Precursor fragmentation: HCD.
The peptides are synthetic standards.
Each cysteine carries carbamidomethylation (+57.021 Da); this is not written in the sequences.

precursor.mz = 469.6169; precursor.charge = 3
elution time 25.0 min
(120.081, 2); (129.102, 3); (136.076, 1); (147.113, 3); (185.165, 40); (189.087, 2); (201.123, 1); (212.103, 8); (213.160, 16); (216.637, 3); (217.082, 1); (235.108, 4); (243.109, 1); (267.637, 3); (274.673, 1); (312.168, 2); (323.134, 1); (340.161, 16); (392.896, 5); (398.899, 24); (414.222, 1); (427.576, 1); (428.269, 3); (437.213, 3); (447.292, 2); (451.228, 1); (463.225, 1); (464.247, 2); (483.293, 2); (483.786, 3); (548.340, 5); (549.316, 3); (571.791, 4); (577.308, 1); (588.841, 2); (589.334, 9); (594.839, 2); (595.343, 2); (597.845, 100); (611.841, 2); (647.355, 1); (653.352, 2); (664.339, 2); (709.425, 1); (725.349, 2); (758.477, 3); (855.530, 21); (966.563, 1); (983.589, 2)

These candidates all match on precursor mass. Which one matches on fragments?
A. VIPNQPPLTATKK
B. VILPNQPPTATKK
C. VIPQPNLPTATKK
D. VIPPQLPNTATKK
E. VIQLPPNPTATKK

Best fit: A
Number of matched b and y ions: 11 for A, 6 for B, 8 for C, 7 for D and 6 for E.

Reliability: 99%
Matched peaks:
ion	m/z
y1-H2O	129.102
y1	147.113
a2	185.165
internal-PN	212.103
b2	213.160
internal-NQ	243.109
y5^2	274.673
internal-PNQ	340.161
y11^3	398.899
y8^2	428.269
internal-PNQP	437.213
y4	447.292
y9-H2O^2	483.293
y9-NH3^2	483.786
y5	548.340
y10^2	549.316
y11-H2O^2	588.841
y11-NH3^2	589.334
y11^2	597.845
internal-PNQPPL	647.355
y7	758.477
y8	855.530
y9-NH3	966.563
y9	983.589